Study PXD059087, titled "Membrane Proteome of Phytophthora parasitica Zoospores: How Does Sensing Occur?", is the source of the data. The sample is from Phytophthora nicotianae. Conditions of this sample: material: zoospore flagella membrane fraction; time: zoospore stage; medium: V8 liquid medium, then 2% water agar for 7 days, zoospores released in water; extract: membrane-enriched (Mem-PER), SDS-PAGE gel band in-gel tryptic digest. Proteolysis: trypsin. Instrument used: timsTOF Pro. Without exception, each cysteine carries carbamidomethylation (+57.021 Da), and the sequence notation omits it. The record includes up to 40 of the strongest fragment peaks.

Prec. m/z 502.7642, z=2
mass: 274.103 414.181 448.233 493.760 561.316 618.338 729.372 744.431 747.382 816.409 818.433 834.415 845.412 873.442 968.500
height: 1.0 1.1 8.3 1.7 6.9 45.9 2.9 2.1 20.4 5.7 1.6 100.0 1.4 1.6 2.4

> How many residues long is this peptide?
9 residues long.

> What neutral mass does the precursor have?
The calculation (m/z − 1.00728) × 2 returns 1003.514 Da.

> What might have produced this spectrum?
GISEGLWSR
How sure: 99%

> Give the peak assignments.
274.103: SEG internal, 448.233: y3, 493.760: precursor-H2O++, 561.316: y4, 618.338: y5, 729.372: y6-H2O, 747.382: y6, 816.409: y7-H2O, 834.415: y7

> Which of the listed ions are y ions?
y3, y4, y5, y6 and y7.

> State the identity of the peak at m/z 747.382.
It is y6 at m/z 747.382: the last 6 residues (EGLWSR), charge 1+.

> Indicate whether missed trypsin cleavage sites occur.
Missed cleavages: none.